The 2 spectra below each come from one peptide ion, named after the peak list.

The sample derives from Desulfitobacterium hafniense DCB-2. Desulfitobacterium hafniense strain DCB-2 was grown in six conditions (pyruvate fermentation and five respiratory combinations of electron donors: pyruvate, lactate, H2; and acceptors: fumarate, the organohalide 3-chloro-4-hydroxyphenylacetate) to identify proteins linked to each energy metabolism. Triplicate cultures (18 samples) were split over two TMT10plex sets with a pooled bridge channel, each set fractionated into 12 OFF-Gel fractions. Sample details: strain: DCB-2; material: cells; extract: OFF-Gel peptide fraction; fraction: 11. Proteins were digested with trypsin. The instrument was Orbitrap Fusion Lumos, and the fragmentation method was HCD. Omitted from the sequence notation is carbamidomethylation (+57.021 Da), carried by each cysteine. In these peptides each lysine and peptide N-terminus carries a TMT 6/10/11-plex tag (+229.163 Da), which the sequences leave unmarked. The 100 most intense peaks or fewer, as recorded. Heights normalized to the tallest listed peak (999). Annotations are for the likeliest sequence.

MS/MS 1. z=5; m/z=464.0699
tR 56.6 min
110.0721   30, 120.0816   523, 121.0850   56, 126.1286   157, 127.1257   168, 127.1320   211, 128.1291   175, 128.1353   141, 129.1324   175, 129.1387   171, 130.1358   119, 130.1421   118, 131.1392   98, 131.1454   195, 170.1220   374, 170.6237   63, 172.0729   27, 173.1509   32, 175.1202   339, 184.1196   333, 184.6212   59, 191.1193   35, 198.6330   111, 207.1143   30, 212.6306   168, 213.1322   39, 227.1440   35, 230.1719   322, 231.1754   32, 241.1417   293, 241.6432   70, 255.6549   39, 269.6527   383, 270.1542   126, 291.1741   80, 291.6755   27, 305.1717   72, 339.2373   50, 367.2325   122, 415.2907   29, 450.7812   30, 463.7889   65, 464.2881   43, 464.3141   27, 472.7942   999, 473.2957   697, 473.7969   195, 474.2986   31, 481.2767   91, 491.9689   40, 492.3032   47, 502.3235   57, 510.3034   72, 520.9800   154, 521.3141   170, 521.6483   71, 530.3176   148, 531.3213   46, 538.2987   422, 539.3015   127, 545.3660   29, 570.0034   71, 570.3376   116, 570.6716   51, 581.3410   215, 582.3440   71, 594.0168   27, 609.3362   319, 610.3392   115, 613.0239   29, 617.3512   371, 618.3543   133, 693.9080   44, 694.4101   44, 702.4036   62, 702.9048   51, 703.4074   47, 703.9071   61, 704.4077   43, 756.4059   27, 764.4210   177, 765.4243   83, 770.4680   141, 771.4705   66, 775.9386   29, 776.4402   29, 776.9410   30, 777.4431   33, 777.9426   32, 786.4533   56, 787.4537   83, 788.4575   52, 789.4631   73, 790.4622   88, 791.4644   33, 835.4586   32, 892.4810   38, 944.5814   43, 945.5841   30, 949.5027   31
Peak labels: 175.12 = y1 +R, 944.58 = y6, 472.79 = y6^2, 491.97 = y9^3 +GKD, 520.98 = y10^3 +S, 570.00 = y11^3 +F, 367.23 = b1 +H, 184.12 = b1^2, 212.63 = b2^2 +G, 481.28 = b3 +G, 241.14 = b3^2, 538.30 = b4 +G, 269.65 = b4^2, 609.34 = b5 +A, 305.17 = b5^2, 756.41 = b6 +F, 339.24 = a1, 510.30 = a4, 581.34 = a5, 172.07 = GGG internal, 415.29 = GK internal, 473.30 = KD internal, 502.32 = SGK internal, 530.32 = GKD internal, 617.35 = SGKD internal, 770.47 = PTKVD internal, 110.07 = immonium H, 120.08 = immonium F, 230.17 = intact tag, 126.13 = reporter ion, 127.13 = reporter ion, 127.13 = reporter ion, 128.13 = reporter ion, 128.14 = reporter ion, 129.13 = reporter ion, 129.14 = reporter ion, 130.14 = reporter ion, 130.14 = reporter ion, 131.14 = reporter ion, 131.15 = reporter ion, 121.09 = immonium F isotope, 184.62 = b1^2 isotope, 213.13 = b2^2 isotope, 231.18 = intact tag isotope, 241.64 = b3^2 isotope, 270.15 = b4^2 isotope, 474.30 = KD internal isotope, 492.30 = y9^3 isotope, 521.31 = y10^3 isotope, 521.65 = y10^3 2nd isotope, 531.32 = GKD internal isotope, 539.30 = b4 isotope, 570.34 = y11^3 isotope, 570.67 = y11^3 2nd isotope, 582.34 = a5 isotope, 610.34 = b5 isotope, 618.35 = SGKD internal isotope, 771.47 = PTKVD internal isotope, 945.58 = y6 isotope
Candidate: HGGGAFSGKDPTKVDR (prob. 99%)
Mass error: +7.6 ppm
Bonds covered: 9 of 15
Protein: S-adenosylmethionine synthase (metK, B8FSB9)
Residues: 269-284
Species: Desulfitobacterium hafniense
Stretches of unproven order: G8-D10, P11-D15

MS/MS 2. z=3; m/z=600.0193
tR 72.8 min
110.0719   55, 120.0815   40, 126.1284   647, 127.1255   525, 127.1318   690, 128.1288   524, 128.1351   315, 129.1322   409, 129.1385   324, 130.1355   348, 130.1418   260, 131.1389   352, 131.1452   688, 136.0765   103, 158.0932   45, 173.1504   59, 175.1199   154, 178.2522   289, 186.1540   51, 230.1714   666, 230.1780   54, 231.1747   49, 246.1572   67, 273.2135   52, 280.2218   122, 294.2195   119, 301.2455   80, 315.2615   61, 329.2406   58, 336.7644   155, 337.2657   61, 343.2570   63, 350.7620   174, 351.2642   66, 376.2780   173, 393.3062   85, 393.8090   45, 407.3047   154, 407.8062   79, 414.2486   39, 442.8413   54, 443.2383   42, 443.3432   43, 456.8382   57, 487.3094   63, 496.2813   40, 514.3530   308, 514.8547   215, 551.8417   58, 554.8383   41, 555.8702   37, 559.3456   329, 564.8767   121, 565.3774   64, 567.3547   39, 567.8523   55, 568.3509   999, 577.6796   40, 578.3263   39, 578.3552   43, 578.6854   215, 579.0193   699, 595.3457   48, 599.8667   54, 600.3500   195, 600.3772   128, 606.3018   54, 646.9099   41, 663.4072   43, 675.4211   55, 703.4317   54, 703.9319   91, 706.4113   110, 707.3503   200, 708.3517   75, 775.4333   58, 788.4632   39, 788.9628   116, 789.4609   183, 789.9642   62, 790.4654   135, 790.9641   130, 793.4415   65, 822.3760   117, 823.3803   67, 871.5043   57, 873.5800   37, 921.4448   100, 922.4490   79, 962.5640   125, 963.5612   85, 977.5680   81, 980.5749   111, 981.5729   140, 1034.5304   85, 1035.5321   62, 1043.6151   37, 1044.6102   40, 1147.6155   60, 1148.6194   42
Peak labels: 175.12 = y1 +R, 246.16 = y2 +A, 294.22 = b1^2 +K, 350.76 = b2^2 +I, 407.30 = b3^2 +I, 456.84 = b4^2 +V, 514.35 = b5^2 +D, 564.88 = b6^2 +T, 703.43 = b9^2 +YGG, 158.09 = y1-17, 443.24 = y5-64, 606.30 = y6-64, 707.35 = y7-64, 822.38 = y8-64, 921.44 = y9-64, 1034.53 = y10-64, 1147.62 = y11-64, 555.87 = b6-18^2, 578.69 = prec-64^3, 136.08 = immonium Y, 230.17 = intact tag, 126.13 = reporter ion, 127.13 = reporter ion, 127.13 = reporter ion, 128.13 = reporter ion, 128.14 = reporter ion, 129.13 = reporter ion, 129.14 = reporter ion, 130.14 = reporter ion, 130.14 = reporter ion, 131.14 = reporter ion, 131.15 = reporter ion, 231.17 = intact tag isotope, 351.26 = b2^2 isotope, 407.81 = b3^2 isotope, 514.85 = b5^2 isotope, 565.38 = b6^2 isotope, 703.93 = b9^2 isotope, 708.35 = y7-64 isotope, 823.38 = y8-64 isotope, 922.45 = y9-64 isotope, 1035.53 = y10-64 isotope, 1148.62 = y11-64 isotope
Candidate: KIIVDTYGGM[+15.9949]AR (prob. 99%)
Mass error: +7.6 ppm
Bonds covered: 9 of 11
Protein: S-adenosylmethionine synthase (metK, B8FSB9)
Residues: 257-268
Species: Desulfitobacterium hafniense
Stretches of unproven order: Y7-G9